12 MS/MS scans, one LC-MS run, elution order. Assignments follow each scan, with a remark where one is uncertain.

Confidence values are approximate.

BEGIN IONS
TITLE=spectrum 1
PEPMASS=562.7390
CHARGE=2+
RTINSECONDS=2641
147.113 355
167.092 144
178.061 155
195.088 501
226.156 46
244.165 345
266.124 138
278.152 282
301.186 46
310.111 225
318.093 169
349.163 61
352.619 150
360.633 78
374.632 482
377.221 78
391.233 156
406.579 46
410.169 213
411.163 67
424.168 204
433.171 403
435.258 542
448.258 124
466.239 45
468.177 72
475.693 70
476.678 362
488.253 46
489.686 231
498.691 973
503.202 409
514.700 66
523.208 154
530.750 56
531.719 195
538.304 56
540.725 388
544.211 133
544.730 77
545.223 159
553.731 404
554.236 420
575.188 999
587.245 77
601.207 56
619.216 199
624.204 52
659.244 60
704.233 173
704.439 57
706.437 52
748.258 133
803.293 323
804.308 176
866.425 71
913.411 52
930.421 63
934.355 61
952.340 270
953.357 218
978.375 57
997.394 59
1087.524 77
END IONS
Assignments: 147.11 (y1), 278.15 (y2), 377.22 (y3), 659.24 (y5), 195.09 (b2), 266.12 (b3), 466.24 (b5), 619.22 (b6), 310.11 (b6^2), 748.26 (b7), 374.63 (b7^2), 424.17 (b8^2), 978.38 (b9), 489.69 (b9^2), 488.25 (y4-H2O), 349.16 (b4-H2O), 601.21 (b6-H2O), 167.09 (a2), 553.73 (p-H2O^2), 554.24 (p-H2O^2+i)
Candidate: GHATVDEVMK and a calcium ion in place of two protons (+37.947 Da), position not fixed by the fragments (90%)

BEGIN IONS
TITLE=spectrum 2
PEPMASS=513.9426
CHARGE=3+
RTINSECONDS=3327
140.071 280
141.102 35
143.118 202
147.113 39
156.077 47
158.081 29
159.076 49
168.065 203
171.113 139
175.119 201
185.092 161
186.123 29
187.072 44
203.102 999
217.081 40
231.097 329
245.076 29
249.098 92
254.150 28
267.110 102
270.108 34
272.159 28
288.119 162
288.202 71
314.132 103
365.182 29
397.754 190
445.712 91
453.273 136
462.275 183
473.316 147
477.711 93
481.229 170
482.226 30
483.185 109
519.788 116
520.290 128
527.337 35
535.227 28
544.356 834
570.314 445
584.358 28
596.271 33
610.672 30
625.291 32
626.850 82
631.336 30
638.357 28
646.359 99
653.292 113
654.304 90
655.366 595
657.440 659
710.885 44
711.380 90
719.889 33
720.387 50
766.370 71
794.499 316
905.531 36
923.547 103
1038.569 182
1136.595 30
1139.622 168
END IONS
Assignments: 175.12 (y1), 288.20 (y2), 473.32 (y3), 544.36 (y4), 657.44 (y5), 794.50 (y6), 397.75 (y6^2), 923.55 (y7), 462.28 (y7^2), 1038.57 (y8), 519.79 (y8^2), 1139.62 (y9), 570.31 (y9^2), 626.85 (y10^2), 655.37 (y11^2), 719.89 (y12^2), 231.10 (b2), 288.12 (b3), 905.53 (y7-H2O), 453.27 (y7-H2O^2), 646.36 (y11-H2O^2), 710.89 (y12-H2O^2), 270.11 (b3-H2O), 203.10 (a2), 143.12 (internal-GL-CO), 159.08 (internal-EG-CO), 171.11 (internal-GL), 187.07 (internal-EG), 217.08 (internal-TD), 245.08 (internal-DE), 249.10 (internal-EH-H2O), 254.15 (internal-GLT-H2O), 267.11 (internal-EH), 272.16 (internal-GLT), 483.19 (internal-TDEH), 520.29 (y8^2+i), 720.39 (y12^2+i)
Candidate: TEGLTDEHIAK[Carbamidomethyl]IR (90%)
Modifications: carbamidomethylation on K11
Intensity explained: 78%
Cleavages seen: 12 of 12
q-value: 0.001

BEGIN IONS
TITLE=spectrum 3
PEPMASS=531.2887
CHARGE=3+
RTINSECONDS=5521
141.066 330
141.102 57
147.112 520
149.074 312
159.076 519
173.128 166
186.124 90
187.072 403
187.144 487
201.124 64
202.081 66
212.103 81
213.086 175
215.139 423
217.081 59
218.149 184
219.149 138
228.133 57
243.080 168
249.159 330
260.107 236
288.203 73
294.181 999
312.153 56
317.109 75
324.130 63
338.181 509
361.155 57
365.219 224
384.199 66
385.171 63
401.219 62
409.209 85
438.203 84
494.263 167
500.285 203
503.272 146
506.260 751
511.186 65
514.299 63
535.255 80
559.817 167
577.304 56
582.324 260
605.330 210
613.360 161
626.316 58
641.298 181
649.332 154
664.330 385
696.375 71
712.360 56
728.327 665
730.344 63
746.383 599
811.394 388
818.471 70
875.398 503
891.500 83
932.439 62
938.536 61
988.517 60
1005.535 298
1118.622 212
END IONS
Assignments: 147.11 (y1), 294.18 (y2), 409.21 (y3), 506.26 (y4), 605.33 (y5), 891.50 (y7), 1005.54 (y8), 503.27 (y8^2), 1118.62 (y9), 559.82 (y9^2), 260.11 (b2), 361.16 (b3), 494.26 (b8^2), 988.52 (y8-NH3), 243.08 (b2-NH3), 312.15 (internal-VPD), 500.29 (internal-NTK[Carbamidomethyl]V), 514.30 (internal-INTK[Carbamidomethyl])
Candidate: MQTIINTK[Carbamidomethyl]VPDFK (75%)

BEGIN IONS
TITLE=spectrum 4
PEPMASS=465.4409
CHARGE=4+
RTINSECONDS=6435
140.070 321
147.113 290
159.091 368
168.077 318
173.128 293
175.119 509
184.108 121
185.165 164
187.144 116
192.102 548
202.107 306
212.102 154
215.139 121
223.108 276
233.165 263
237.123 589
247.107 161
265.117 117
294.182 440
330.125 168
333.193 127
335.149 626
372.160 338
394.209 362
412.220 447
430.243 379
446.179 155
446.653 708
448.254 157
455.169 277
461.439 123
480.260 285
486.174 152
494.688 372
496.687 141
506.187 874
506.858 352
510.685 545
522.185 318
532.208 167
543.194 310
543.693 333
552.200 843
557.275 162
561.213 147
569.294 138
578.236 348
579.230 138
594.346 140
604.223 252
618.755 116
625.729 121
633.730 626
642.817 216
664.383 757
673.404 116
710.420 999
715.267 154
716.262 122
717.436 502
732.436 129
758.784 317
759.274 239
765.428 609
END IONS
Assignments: 175.12 (y1), 335.15 (y2), 168.08 (y2^2), 578.24 (y4), 552.20 (y8^2), 633.73 (y9^2), 715.27 (y10^2), 758.78 (y11^2), 446.18 (y3-H2O), 561.21 (y4-NH3), 543.19 (y8-H2O^2), 543.69 (y8-NH3^2), 212.10 (b2-H2O), 412.22 (b4-H2O)
Candidate: QTLSYYDQMLNEC[Carbamidomethyl]R with a calcium ion in place of two protons (+37.947 Da) (unlocalised) (90%)

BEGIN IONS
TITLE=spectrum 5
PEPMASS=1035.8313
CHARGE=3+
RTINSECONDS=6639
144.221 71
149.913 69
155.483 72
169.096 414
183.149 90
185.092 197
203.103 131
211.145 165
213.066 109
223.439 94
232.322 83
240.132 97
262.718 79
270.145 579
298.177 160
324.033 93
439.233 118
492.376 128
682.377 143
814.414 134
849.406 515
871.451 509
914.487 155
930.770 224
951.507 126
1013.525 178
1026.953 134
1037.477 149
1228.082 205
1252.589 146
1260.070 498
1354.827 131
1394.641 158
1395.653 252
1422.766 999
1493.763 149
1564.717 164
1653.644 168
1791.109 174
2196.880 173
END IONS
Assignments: 849.41 (y8), 1037.48 (y10), 1260.07 (y25^2), 1394.64 (y28^2), 203.10 (b2), 682.38 (b7), 1228.08 (y25-CH4SO^2), 185.09 (b2-H2O), 298.18 (b3-H2O), 270.15 (internal-PAT)
Candidate: TTIPATPLLSGVDSVSM[Oxidation]GGHETSPGSC[Carbamidomethyl]AVMK isolated at M+2 (60%)

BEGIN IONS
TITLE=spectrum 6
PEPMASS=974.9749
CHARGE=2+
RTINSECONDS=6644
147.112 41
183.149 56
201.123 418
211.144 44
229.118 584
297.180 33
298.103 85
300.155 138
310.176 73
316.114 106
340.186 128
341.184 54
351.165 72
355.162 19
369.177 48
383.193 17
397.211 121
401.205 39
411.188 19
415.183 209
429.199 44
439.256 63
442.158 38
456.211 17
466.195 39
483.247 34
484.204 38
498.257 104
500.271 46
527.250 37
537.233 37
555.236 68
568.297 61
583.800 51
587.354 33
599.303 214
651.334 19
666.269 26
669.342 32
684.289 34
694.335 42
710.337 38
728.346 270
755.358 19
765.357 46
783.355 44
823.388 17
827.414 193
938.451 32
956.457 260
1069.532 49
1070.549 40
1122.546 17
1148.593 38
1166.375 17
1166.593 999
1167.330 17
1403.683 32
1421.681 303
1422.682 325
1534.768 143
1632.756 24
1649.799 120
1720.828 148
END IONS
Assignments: 147.11 (y1), 310.18 (y2), 397.21 (y3), 498.26 (y4), 599.30 (y5), 728.35 (y6), 827.41 (y7), 956.46 (y8), 1069.53 (y9), 1166.59 (y10), 583.80 (y10^2), 1421.68 (y13), 1534.77 (y14), 1649.80 (y15), 1720.83 (y16), 229.12 (b2), 300.16 (b3), 415.18 (b4), 783.36 (b8), 710.34 (y6-H2O), 938.45 (y8-H2O), 1148.59 (y10-H2O), 1632.76 (y15-NH3), 201.12 (a2), 755.36 (a8), 183.15 (internal-PI-CO), 211.14 (internal-PI), 298.10 (internal-EAD-H2O), 316.11 (internal-EAD), 340.19 (internal-PIE), 369.18 (internal-LN[Ammonia-loss]GT), 429.20 (internal-EADL), 439.26 (internal-PIEV), 568.30 (internal-PIEVE), 669.34 (internal-PIEVET), 1422.68 (y13+i)
Candidate: VEADLN[Ammonia-loss]GTPIEVETTSYK (70%)

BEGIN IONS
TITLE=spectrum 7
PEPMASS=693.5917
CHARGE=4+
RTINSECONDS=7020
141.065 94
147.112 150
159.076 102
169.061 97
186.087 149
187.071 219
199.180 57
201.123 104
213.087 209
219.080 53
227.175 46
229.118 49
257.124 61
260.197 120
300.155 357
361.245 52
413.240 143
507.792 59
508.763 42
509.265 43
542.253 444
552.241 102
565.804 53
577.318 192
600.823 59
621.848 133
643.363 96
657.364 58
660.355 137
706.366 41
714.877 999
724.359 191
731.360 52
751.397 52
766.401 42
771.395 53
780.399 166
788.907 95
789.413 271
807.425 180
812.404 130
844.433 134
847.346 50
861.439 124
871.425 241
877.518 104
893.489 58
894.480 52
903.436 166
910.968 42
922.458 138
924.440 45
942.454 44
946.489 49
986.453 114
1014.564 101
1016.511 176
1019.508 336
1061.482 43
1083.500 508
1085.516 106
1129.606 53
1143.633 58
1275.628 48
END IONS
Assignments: 147.11 (y1), 260.20 (y2), 361.25 (y3), 577.32 (y5), 724.36 (y6), 871.43 (y7), 986.45 (y8), 1083.50 (y9), 542.25 (y9^2), 187.07 (b2), 300.16 (b3), 413.24 (b4), 877.52 (b8), 1014.56 (b9), 507.79 (b9^2), 600.82 (b11^2), 657.36 (b12^2), 714.88 (b13^2), 780.40 (b14^2), 844.43 (b15^2), 660.36 (y6-CH4SO), 807.43 (y7-CH4SO), 922.46 (y8-CH4SO), 1019.51 (y9-CH4SO), 169.06 (b2-H2O), 771.40 (b14-H2O^2), 159.08 (a2), 199.18 (internal-LL-CO), 201.12 (internal-ID-CO), 213.09 (internal-PD), 227.18 (internal-LL), 229.12 (internal-ID)
Candidate: GELLLTHLHEGIDMQPDFM[Oxidation]SETLK isolated at M+1 (99%)
Modifications: oxidation on M19
Intensity explained: 69%
Cleavages seen: 17 of 23
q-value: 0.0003

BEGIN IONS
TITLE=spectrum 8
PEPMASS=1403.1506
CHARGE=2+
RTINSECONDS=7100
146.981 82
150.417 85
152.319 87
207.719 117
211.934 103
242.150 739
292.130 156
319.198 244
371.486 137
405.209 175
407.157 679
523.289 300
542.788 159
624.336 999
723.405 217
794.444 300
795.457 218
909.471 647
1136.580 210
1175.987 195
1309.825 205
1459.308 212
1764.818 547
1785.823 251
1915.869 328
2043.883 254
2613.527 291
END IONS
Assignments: 319.20 (y3), 523.29 (y5), 624.34 (y6), 723.41 (y7), 794.44 (y8), 909.47 (y9), 1136.58 (y11), 1785.82 (y17), 2043.88 (y19), 242.15 (b2), 405.21 (b3), 292.13 (internal-QY), 407.16 (internal-YQD)
Candidate: IQYQDIEEGSTM[Oxidation]QEQVDAVTGFATK isolated at M+1 (90%)
Modifications: oxidation on M12
Intensity explained: 65%
Cleavages seen: 11 of 24
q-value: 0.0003

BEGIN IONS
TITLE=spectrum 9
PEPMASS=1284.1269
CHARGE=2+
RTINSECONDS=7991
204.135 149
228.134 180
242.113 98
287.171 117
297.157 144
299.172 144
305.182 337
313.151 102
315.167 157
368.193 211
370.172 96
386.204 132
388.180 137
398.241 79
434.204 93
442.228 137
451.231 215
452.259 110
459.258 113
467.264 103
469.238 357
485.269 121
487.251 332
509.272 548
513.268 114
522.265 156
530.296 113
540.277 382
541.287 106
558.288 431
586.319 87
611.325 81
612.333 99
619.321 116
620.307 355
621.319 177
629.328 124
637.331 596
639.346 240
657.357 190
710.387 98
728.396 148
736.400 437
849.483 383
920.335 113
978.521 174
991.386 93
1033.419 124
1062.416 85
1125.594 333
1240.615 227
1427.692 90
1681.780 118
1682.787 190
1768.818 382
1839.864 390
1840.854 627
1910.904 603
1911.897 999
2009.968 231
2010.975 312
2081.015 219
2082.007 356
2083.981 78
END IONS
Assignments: 204.14 (y2), 305.18 (y3), 452.26 (y4), 509.27 (y5), 637.33 (y6), 736.40 (y7), 849.48 (y8), 978.52 (y9), 1125.59 (y10), 1240.62 (y11), 1681.78 (y15), 1768.82 (y16), 1839.86 (y17), 1910.90 (y18), 2009.97 (y19), 2081.02 (y20), 388.18 (b5), 487.25 (b6), 558.29 (b7), 657.36 (b8), 728.40 (b9), 287.17 (y3-H2O), 619.32 (y6-H2O), 620.31 (y6-NH3), 242.11 (b3-H2O), 313.15 (b4-H2O), 370.17 (b5-H2O), 469.24 (b6-H2O), 540.28 (b7-H2O), 639.35 (b8-H2O), 710.39 (b9-H2O), 459.26 (a6), 530.30 (a7), 228.13 (internal-VQ), 299.17 (internal-AGVA), 315.17 (internal-SAGV), 398.24 (internal-LVQG), 434.20 (internal-QGFT), 1682.79 (y15+i), 1840.85 (y17+i), 1911.90 (y18+i), 2010.98 (y19+i), 2082.01 (y20+i)
Candidate: ATSAGVAVAASN[Ammonia-loss]GTWDFELVQGFTGK (70%)

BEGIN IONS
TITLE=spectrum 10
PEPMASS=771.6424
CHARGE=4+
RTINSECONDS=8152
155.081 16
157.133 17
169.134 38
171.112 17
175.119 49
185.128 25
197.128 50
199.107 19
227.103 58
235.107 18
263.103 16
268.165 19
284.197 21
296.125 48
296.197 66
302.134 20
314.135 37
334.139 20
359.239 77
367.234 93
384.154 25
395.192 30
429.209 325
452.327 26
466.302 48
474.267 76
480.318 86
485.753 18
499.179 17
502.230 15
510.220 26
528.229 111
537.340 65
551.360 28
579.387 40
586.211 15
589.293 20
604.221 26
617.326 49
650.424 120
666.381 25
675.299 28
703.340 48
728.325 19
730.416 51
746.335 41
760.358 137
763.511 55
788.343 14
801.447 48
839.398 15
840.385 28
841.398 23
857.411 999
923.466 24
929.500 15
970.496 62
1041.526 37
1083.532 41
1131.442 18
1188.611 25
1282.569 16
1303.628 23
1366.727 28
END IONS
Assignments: 175.12 (y1), 359.24 (y3), 474.27 (y4), 589.29 (y5), 703.34 (y6), 760.36 (y7), 857.41 (y8), 429.21 (y8^2), 970.50 (y9), 485.75 (y9^2), 1041.53 (y10), 1188.61 (y11), 1303.63 (y12), 171.11 (b2), 284.20 (b3), 480.32 (b5), 579.39 (b6), 650.42 (b7), 763.51 (b8), 1366.73 (b14), 839.40 (y8-H2O), 840.39 (y8-NH3), 155.08 (internal-PG), 157.13 (internal-AI-CO), 169.13 (internal-PV-CO), 185.13 (internal-AI), 197.13 (internal-PV), 199.11 (internal-PE-CO), 227.10 (internal-PE), 235.11 (internal-DF-CO), 263.10 (internal-DF), 268.17 (internal-GIP), 296.13 (internal-PES-H2O), 296.20 (internal-PVV), 302.13 (internal-SVD), 314.14 (internal-PES), 334.14 (internal-DFA), 367.23 (internal-GIPV), 384.15 (internal-PGND), 499.18 (internal-PGNDD), 528.23 (internal-PESVD), 675.30 (internal-PESVDF)
Candidate: LGIPVVAIADTNSDPESVDFAIPGNDDAIR isolated at M+2 (99%)
Modifications: none
Intensity explained: 82%
Cleavages seen: 18 of 29
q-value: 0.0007

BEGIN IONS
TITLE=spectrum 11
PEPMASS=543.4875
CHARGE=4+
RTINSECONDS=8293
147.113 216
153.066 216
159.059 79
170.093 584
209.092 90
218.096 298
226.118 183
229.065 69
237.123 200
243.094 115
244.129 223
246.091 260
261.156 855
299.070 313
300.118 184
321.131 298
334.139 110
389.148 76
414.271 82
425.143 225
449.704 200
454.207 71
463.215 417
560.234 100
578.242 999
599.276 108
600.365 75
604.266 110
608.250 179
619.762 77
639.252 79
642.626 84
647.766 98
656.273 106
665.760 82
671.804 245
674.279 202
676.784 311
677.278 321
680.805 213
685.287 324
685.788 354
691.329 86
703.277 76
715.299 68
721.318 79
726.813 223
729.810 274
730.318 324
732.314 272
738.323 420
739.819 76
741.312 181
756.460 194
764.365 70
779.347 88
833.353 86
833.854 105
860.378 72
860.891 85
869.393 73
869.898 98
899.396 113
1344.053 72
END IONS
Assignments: no ion series assigned
Candidate: no reliable match

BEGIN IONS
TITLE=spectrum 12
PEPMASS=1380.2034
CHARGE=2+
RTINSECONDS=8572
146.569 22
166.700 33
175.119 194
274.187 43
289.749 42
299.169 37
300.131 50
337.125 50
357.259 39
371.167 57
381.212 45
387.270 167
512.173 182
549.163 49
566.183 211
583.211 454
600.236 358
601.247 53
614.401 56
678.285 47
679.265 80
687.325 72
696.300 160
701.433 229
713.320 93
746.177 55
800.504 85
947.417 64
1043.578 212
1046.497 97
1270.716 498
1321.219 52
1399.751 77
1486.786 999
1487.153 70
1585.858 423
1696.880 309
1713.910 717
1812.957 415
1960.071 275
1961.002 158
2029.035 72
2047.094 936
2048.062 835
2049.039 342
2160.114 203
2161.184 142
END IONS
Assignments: 175.12 (y1), 274.19 (y2), 387.27 (y3), 614.40 (y5), 701.43 (y6), 800.50 (y7), 1043.58 (y9), 1270.72 (y12), 1399.75 (y13), 1486.79 (y14), 1585.86 (y15), 1713.91 (y16), 1812.96 (y17), 1960.07 (y18), 2047.09 (y19), 300.13 (b3), 600.24 (b6), 713.32 (b7), 947.42 (b9), 1046.50 (b10), 1696.88 (y16-NH3), 2029.04 (y19-H2O), 512.17 (b5-NH3), 583.21 (b6-NH3), 696.30 (b7-NH3), 299.17 (internal-NAI)
Candidate: NNAN[Deamidated]NAISFVQVSEGGLNEVSNILVR (45%); NNANN[Deamidated]AISFVQVSEGGLNEVSNILVR (30%); NN[Deamidated]ANNAISFVQVSEGGLNEVSNILVR (15%); N[Deamidated]NANNAISFVQVSEGGLNEVSNILVR (5%)
The fragments leave the site open.

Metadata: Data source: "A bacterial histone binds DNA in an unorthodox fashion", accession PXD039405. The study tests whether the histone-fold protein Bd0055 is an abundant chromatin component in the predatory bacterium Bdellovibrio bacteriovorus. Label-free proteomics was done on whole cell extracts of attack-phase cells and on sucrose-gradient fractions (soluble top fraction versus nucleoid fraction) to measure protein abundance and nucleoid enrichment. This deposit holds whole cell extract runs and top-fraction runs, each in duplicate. Conditions of this sample: organism: Bdellovibrio bacteriovorus; material: cells; extract: whole cell extract; method: Q Exactive, HCD, 120 min gradient. The digest was prepared with trypsin. Fragmentation = HCD.